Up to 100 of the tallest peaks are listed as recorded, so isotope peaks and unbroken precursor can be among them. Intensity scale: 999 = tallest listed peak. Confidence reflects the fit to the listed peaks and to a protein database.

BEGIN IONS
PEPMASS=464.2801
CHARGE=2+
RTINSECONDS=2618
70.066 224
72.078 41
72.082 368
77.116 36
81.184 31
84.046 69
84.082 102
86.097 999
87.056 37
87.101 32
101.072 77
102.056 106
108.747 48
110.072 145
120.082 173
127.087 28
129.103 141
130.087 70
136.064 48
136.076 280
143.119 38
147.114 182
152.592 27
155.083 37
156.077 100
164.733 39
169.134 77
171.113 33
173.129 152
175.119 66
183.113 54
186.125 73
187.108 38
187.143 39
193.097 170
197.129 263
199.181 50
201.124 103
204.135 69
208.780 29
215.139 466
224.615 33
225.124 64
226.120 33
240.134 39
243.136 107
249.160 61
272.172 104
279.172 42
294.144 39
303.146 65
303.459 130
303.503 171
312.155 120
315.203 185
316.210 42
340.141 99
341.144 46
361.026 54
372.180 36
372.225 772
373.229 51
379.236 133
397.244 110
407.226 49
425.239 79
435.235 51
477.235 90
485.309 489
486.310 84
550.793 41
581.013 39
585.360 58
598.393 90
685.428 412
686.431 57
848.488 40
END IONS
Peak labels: 147.114 y1, 315.203 y3, 372.225 y4, 485.309 y5, 598.393 y6, 685.428 y7, 243.136 b2, 129.103 y1-H2O, 130.087 y1-NH3, 201.124 y2-NH3, 225.124 b2-H2O, 312.155 b3-H2O, 425.239 b4-H2O, 102.056 a1, 215.139 a2, 127.087 int. GP-CO, 143.119 int. LG-CO, 155.083 int. GP, 171.113 int. LG, 226.120 int. GPA, 70.066 P immonium, 84.046 E-H2O immonium, 84.082 K-NH3 immonium, 86.097 L/I immonium, 87.101 L/I immonium isotope, 316.210 y3 isotope, 373.229 y4 isotope, 486.310 y5 isotope, 686.431 y7 isotope
Peptide matches: {"ELSLLGPAK": "very high, 99%"}
PTMs: none; Molecular formula: C42H74N10O13; Mass error: +2.1 ppm; Explained intensity: 56%; Cleavages seen: 6 of 8; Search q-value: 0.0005; Protein match: LD20423p (Dmel\CG9641, Q9VQJ6); Location: 146-154; Taxon: Drosophila melanogaster

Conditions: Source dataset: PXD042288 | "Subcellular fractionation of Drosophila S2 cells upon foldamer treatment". The sample was sourced from Drosophila melanogaster. Sample details: material: cultured cells; medium: Schneider's Drosophila medium; time: 48 h. Cleaved with trypsin. Instrument: Q Exactive HF (fragmentation by HCD).